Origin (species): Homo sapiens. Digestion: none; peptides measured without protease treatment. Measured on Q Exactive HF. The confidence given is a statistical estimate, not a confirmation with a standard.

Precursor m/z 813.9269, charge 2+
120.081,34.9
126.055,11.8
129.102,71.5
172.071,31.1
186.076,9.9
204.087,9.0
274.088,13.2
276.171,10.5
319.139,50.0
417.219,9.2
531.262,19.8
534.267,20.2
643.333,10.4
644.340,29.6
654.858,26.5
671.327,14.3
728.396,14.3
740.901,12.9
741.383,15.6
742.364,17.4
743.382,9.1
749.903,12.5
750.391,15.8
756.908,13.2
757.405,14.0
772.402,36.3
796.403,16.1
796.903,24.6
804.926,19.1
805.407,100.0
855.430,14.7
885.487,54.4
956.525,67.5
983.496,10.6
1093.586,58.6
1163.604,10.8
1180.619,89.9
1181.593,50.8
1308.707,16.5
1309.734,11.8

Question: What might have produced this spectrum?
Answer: NGFKSHALQLNNRQ (prob. 99%)

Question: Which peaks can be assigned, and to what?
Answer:
m/z 805.407: precursor-NH3²⁺
m/z 1180.619: y_10
m/z 956.525: y_8
m/z 1093.586: y_9
m/z 885.487: y_7
m/z 319.139: b_3
m/z 772.402: y_6
m/z 120.081: imm(F)
m/z 172.071: b_2
m/z 644.340: y_5
m/z 654.858: y_11²⁺
m/z 534.267: b_5
m/z 531.262: y_4
m/z 804.926: precursor-H2O²⁺
m/z 742.364: b_7
m/z 1308.707: y_11
m/z 855.430: b_8
m/z 671.327: b_6
m/z 728.396: y_12²⁺
m/z 757.405: y_13²⁺ isotope
m/z 756.908: y_13²⁺
m/z 740.901: b_13²⁺
m/z 1163.604: y_10-NH3
m/z 983.496: b_9
m/z 276.171: internal FK
m/z 643.333: a_6
m/z 417.219: y_3

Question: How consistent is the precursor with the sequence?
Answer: The error is +0.4 ppm, given a calculated m/z of 813.9266.

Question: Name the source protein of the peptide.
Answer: Complement C4-A (C4A, P0C0L4), residues 1337 to 1350; it is shared, with other genes numbering 1.

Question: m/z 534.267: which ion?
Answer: At m/z 534.267 the ion is b_5, which denotes the first 5 residues (NGFKS), charge 1+.

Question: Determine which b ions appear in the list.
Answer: b2, b3, b5, b6, b7, b8, b9 and b13.